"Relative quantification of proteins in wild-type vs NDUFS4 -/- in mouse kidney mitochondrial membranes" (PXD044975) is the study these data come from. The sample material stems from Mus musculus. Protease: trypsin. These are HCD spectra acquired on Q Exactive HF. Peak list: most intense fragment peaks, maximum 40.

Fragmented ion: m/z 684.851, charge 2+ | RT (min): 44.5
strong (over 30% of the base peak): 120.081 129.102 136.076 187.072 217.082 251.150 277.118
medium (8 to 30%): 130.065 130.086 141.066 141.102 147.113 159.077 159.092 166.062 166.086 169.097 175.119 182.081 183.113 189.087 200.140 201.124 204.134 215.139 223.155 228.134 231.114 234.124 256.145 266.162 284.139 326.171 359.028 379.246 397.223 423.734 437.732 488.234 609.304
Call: IHKPDPWLSEF
Assignment confidence: moderate
Labelled peaks: Imm-F = 120.08; Imm-W = 159.09; y1+ = 166.09; a2+ = 223.16; b2+ = 251.15; y2-H2O+ = 277.12; b3+ = 379.25; internal-PWL = 397.22; b7++ = 437.73; internal-PDPWL = 609.30